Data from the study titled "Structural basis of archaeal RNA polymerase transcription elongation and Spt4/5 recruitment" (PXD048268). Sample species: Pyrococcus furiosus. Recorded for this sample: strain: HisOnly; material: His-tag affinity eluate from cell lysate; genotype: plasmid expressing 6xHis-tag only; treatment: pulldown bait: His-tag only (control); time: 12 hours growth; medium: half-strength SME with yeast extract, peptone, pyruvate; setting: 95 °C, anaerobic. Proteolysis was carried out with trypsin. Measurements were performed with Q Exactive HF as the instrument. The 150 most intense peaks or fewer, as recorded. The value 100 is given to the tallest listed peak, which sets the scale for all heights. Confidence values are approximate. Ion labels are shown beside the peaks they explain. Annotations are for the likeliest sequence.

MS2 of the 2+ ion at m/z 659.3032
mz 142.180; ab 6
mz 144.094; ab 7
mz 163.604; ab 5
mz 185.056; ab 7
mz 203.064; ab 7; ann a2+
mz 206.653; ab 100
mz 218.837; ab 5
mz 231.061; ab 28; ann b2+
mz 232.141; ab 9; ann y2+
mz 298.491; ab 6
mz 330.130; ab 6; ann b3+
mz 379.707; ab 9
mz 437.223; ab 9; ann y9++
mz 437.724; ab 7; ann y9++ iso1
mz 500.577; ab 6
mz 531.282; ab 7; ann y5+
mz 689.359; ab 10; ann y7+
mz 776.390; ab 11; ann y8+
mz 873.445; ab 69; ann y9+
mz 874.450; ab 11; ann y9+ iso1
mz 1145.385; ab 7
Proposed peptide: DDVDPSGTGLEGR - 0.99
PTMs: none | Molecular formula: C52H84N16O24 | Precursor error: +5.6 ppm | Bonds covered: 7 of 12 | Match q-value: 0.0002 | Protein match: S-adenosyl-L-methionine-dependent tRNA 4-demethylwyosine synthase (taw1, A0A5C0XRW2) | Protein positions: 322-334 | Organism: Pyrococcus furiosus | Precursor neutral mass: 1316.592 Da